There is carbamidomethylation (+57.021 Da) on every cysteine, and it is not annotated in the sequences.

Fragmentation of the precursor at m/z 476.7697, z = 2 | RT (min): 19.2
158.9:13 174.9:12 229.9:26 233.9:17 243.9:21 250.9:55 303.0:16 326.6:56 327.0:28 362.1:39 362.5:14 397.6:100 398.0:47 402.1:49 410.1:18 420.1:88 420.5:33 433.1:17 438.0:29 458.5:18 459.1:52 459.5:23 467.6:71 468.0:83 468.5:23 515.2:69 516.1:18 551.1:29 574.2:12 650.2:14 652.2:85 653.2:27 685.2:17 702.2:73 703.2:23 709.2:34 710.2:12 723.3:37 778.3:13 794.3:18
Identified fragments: y(7)^2+ = 397.6, b(5)-H2O = 420.1, y(5) = 652.2, p-H2O^2+ = 467.6, y(4) = 515.2, y(5)^2+ = 326.6, y(3) = 402.1, y(6)^2+ = 362.1, y(6) = 723.3, b(5) = 438.0, b(6) = 551.1, y(5) iso1 = 653.2, b(3) = 229.9, y(4) iso1 = 516.1, a(5) = 410.1, y(7) = 794.3, y(8)^2+ = 433.1, y(2) = 303.0, b(7) = 650.2, b(2) = 158.9, b(8) = 778.3, y(1) = 174.9
Possible peptides:
* SAAAHLVQR (confidence 0.99)
Elemental formula: C40H69N15O12; Matched intensity: 59%; Backbone bonds with an ion: 8 of 8; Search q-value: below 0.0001; Order not shown by the fragments: none

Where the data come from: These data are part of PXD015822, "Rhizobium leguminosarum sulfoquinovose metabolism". Organism of origin: Rhizobium cf. leguminosarum. Experimental condition: material: whole cell lysate; treatment: sulfoquinovose. Proteolysis was carried out with trypsin. Instrument used: LTQ Orbitrap Elite. Fragmentation used: CID. The fragment scans are low resolution (about ±0.5 m/z).